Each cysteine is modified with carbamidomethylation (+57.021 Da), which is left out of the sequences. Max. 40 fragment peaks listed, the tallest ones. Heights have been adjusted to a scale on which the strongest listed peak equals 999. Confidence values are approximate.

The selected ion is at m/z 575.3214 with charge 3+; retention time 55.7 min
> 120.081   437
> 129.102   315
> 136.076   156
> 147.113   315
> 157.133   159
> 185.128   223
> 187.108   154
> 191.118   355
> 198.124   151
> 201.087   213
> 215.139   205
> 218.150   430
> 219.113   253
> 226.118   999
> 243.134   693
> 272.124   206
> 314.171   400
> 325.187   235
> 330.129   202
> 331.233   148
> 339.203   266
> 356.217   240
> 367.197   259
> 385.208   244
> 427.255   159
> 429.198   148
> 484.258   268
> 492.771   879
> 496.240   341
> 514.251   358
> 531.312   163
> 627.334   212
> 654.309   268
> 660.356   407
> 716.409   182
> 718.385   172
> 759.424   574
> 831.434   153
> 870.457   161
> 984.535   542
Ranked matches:
* EAALELLPQVEEAIAK | 0.99
Precursor mass error: +1.2 ppm; Matched intensity: 85%; Cleavages seen: 12 of 15; Source protein: DUF2797 domain-containing protein (VSAL_II0658, B6ERS8); Taxon: Aliivibrio salmonicida; Observed mass: 1722.942 Da; Order not fixed by the main ion series: E1-A2, P8-Q9, E12-A13
Matched peaks:
- 129.102: y1-18
- 147.113: y1
- 157.133: internal AL-28
- 185.128: internal AL
- 198.124: internal PQ-28
- 201.087: b2
- 215.139: internal LE-28
- 218.150: y2
- 226.118: internal PQ
- 243.134: internal LE
- 272.124: b3
- 314.171: internal ALE
- 325.187: internal PQV
- 330.129: internal EEA
- 331.233: y3
- 339.203: internal LPQ
- 356.217: internal LEL
- 367.197: b4-18
- 385.208: b4
- 427.255: internal ALEL
- 429.198: internal VEEA
- 484.258: y9-17(2+)
- 492.771: y9(2+)
- 496.240: b5-18
- 514.251: b5
- 531.312: y5
- 627.334: b6
- 654.309: internal PQVEEA
- 660.356: y6
- 759.424: y7
- 870.457: y8-17
- 984.535: y9

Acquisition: The sample was sourced from Aliivibrio salmonicida LFI1238. The sample: strain: LFI1238; medium: minimal medium with 1% beta-chitin as sole carbon source; time: mid-exponential phase. The protease used was trypsin. Fragmentation by HCD; spectra measured on Q Exactive.